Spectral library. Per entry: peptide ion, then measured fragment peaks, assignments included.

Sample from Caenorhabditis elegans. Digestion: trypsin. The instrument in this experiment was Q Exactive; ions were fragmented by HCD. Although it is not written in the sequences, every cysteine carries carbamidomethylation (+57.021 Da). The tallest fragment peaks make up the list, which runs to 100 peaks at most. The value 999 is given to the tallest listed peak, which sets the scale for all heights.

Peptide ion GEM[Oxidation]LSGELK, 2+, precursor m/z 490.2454
317.190  999
200.140  756
533.293  461 <y(5)>
753.353  458
86.097  448 <immonium L/I>
159.077  390 <a(2)>
72.082  298
120.081  296
96.835  262
576.258  221
365.211  219
646.382  201 <y(6)>
260.197  201 <y(2)>
334.106  193 <b(3)>
141.066  190
88.040  180
136.076  179
466.966  178
729.412  175 <y(7)-CH4SO>
288.632  173
197.107  171
147.113  167 <y(1)>
129.103  166 <y(1)-H2O>
187.072  163 <b(2)>
211.011  139
458.241  138 <prec-CH4SO++>
132.441  134
757.734  131
793.404  127 <y(7)>
651.410  126
86.061  125
86.403  120
94.718  117
161.643  117
286.578  114
133.485  110
277.547  109
101.085  107
79.966  103
260.245  101
Confidence in the match: high